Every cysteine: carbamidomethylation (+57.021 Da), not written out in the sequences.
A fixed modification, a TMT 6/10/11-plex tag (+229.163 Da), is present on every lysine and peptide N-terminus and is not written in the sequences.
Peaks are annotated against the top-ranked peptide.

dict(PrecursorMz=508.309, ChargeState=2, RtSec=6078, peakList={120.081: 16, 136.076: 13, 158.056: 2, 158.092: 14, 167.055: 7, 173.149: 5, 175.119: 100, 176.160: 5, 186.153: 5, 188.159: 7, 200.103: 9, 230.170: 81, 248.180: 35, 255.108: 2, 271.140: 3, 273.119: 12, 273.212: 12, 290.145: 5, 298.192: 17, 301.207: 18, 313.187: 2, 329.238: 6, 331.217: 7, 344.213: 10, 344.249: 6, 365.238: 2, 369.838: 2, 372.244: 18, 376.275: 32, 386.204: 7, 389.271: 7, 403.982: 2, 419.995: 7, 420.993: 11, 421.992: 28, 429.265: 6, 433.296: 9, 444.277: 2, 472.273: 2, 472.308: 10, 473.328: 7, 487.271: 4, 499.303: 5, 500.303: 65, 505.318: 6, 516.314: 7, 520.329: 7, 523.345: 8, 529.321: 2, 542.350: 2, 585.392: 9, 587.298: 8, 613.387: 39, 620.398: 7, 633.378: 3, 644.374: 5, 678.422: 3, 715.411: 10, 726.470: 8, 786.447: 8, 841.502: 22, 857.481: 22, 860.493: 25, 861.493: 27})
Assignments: 175.119 -> y(1)+; 290.145 -> y(2)+; 516.314 -> y(4)+; 644.374 -> y(5)+; 715.411 -> y(6)+; 301.207 -> b(1)+; 372.244 -> b(2)+; 500.303 -> b(3)+; 613.387 -> b(4)+; 726.470 -> b(5)+; 841.502 -> b(6)+; 158.092 -> y(1)-NH3+; 273.119 -> y(2)-NH3+; 386.204 -> y(3)-NH3+; 273.212 -> a(1)+; 344.249 -> a(2)+; 472.308 -> a(3)+; 585.392 -> a(4)+; 499.303 -> prec-H2O++; 200.103 -> internal AQ; 313.187 -> internal AQI; 230.170 -> cleaved tag
Possible sequences:
1. AAQILDR (95%)
PTMs: only the fixed ones | Formula: C41[13C]4H79N12[15N]O13 | Calculated mass: 1014.6025 Da | Intensity explained: 54% | Backbone bonds with an ion: 6 of 6 | Taxon: Homo sapiens | Measured neutral mass: 1014.603 Da | Order not fixed by the main ion series: none

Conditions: The sample was taken from Homo sapiens. Sample details: material: lung tissue; clinical group: never-smoker lung adenocarcinoma without EGFR or ALK alteration; extract: tryptic peptides, high-pH reversed-phase fraction, global proteome; fraction: 10. Protease: trypsin. Acquisition details: instrument Q Exactive, fragmentation HCD.